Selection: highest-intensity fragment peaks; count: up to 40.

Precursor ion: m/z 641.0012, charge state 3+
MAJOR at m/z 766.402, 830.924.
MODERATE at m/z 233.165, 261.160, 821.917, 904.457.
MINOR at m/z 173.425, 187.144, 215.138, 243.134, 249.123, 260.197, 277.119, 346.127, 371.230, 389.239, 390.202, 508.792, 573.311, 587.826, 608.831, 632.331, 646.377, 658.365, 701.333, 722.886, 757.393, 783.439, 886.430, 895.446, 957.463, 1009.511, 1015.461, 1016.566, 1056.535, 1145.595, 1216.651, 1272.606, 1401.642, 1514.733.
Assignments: 215.138 internal EI-CO | 233.165 a2 | 243.134 internal EI | 249.123 internal FE-CO | 260.197 y2 | 261.160 b2 | 277.119 internal FE | 346.127 internal ESE | 371.230 y3-H2O | 389.239 y3 | 390.202 b3 | 508.792 y9++ | 573.311 y10++ | 608.831 y11++ | 646.377 y6 | 658.365 y12++ | 722.886 y13++ | 757.393 y14-H2O++ | 766.402 y14++ | 821.917 y15-H2O++ | 830.924 y15++ | 895.446 y16-H2O++ | 904.457 y16++ | 1016.566 y9 | 1216.651 y11
Interpretation: LFESEVAEVRDGTVEIK, 0.99
Theoretical neutral mass: 1919.9840 Da | Error: -1.2 ppm | Matched intensity: 89% | Bond coverage: 11 of 16

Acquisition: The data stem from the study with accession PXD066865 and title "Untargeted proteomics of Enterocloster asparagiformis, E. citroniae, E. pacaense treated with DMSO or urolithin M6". Sample details: material: cell lysate; treatment: vehicle (DMSO); time: 4 h. The peptides result from digestion with trypsin. Instrument | Orbitrap Fusion.